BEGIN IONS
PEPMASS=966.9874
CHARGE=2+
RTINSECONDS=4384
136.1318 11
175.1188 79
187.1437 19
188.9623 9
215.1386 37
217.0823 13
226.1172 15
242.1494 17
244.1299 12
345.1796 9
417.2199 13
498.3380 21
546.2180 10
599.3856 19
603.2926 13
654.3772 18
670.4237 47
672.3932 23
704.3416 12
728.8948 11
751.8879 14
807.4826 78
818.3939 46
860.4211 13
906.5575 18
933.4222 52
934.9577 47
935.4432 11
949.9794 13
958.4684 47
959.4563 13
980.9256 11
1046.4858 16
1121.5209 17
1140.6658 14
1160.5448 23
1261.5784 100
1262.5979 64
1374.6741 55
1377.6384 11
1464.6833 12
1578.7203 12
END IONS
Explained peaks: 175.12 is y1 +R; 417.22 is y3 +NQ; 603.29 is y4 +W; 704.34 is y5 +T; 818.39 is y6 +N; 933.42 is y7 +D; 1046.49 is y8 +I; 1160.54 is y9 +N; 1261.58 is y10 +T; 1374.67 is y11 +L; 751.89 is y12²⁺ +K; 215.14 is b2 +TL; 672.39 is b6; 654.38 is b6-H2O; 187.14 is a2; 958.47 is p-NH3²⁺; 217.08 is internal TD; 244.13 is internal DK
Top candidate: TLTDKLTNIDNTWNQR
P(correct): 90%
Modifications: none | Formula: C82H133N25O29 | Calculated monoisotopic mass: 1931.9701 Da | Precursor mass error: -5.1 ppm | Explained intensity: 54% | Cleavages seen: 12 of 15 | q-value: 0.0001 | Observed mass: 1931.960 Da | Residues whose order the peaks leave open: T1-L2, T3-D4, N14-Q15

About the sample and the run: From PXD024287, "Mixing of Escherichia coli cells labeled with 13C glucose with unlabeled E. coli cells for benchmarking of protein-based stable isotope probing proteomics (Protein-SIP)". Derived from Escherichia coli. Sample conditions: strain: K-12; material: cell pellet; medium: M9 minimal medium with glucose. Proteolysis: trypsin. How were the spectra acquired? On Q Exactive Plus, using HCD.